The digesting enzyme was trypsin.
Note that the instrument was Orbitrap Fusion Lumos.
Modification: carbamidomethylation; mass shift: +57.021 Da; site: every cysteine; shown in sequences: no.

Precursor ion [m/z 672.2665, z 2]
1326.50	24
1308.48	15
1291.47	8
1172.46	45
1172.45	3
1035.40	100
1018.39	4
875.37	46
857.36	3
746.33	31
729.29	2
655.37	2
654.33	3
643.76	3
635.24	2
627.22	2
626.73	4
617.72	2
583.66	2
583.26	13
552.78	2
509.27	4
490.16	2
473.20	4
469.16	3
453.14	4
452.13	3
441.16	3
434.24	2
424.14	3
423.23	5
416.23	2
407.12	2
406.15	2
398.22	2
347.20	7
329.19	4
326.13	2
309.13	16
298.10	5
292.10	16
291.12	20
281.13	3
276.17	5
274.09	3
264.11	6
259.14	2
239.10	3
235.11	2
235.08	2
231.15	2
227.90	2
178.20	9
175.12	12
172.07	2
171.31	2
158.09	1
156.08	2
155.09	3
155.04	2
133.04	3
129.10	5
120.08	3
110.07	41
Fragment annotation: 175.12 y1 +R | 276.17 y2 +T | 423.23 y3 +F | 583.26 y4 +C | 746.33 y5 +Y | 875.37 y6 +E | 1035.40 y7 +C | 1172.46 y8 +H | 643.76 y9^2 +N | 172.07 b2 +GN | 309.13 b3 +H | 469.16 b4 +C | 158.09 y1-17 | 259.14 y2-17 | 729.29 y5-17 | 857.36 y6-18 | 1018.39 y7-17 | 635.24 y9-17^2 | 155.04 b2-17 | 291.12 b3-18 | 292.10 b3-17 | 452.13 b4-17 | 281.13 a3 | 441.16 a4 | 298.10 int(HC) | 453.14 int(CEY) | 110.07 imm. H | 120.08 imm. F | 133.04 imm. C(cam)
Candidate sequences:
#1 GNHCEYCFTR (99%)
Mods: only the fixed ones; Calculated monoisotopic mass: 1342.5183 Da; Intensity explained: 73%; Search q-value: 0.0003; Neutral mass: 1342.518 Da